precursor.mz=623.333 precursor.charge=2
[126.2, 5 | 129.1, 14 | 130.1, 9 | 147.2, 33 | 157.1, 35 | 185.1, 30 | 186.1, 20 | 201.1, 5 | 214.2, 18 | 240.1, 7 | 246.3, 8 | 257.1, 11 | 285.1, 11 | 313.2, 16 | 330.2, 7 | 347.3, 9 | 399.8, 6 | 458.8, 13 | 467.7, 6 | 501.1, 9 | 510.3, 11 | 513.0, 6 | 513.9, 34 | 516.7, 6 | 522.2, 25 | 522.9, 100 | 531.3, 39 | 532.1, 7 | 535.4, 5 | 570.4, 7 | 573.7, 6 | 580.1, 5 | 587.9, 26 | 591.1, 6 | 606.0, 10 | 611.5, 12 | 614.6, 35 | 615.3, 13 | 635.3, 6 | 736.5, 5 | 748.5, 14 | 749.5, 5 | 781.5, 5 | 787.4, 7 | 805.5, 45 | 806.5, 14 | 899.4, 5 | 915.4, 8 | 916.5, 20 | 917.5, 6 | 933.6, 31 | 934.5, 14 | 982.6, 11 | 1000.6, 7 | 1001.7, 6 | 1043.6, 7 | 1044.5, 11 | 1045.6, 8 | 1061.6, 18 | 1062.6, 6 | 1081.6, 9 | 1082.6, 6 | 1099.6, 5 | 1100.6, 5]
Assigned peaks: 129.1 [y1-H2O], 147.2 [y1], 157.1 [a2], 185.1 [b2], 246.3 [y2], 285.1 [a3], 313.2 [b3], 330.2 [y3-NH3], 347.3 [y3], 510.3 [y4], 531.3 [y9++], 587.9 [y10++], 611.5 [y5], 614.6 [prec-H2O++], 635.3 [b6], 736.5 [b7], 748.5 [y6], 749.5 [y6 isotope], 787.4 [y7-H2O], 805.5 [y7], 806.5 [y7 isotope], 899.4 [b8], 915.4 [y8-H2O], 916.5 [y8-NH3], 917.5 [y8-NH3 isotope], 933.6 [y8], 934.5 [y8 isotope], 982.6 [b9-H2O], 1000.6 [b9], 1043.6 [y9-H2O], 1044.5 [y9-NH3], 1045.6 [y9-NH3 isotope], 1061.6 [y9], 1062.6 [y9 isotope], 1081.6 [b10-H2O], 1099.6 [b10]
Leading candidate: ALQQGHTYTVK - 99%
Elemental formula: C55H88N16O17
Share of listed intensity explained: 60%
From protein: Glucanase (Ccel_0732, B8I7V4)
Taxon: Ruminiclostridium cellulolyticum
Precursor neutral mass: 1244.651 Da

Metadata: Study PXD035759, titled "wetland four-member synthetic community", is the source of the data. Sample details: organism: Ruminiclostridium cellulolyticum + Desulfovibrio vulgaris + Methanospirillum hungatei + Methanosaeta concilii; strain: H10 + Hildenborough + JF-1 + GP6; material: cells (quad-culture cell pellet); medium: modified VM medium with 10 g/L cellulose. Enzyme: trypsin. Spectra from LTQ Orbitrap Elite, fragmentation method HCD. Fragments were measured at unit resolution, so match them within 0.5 m/z.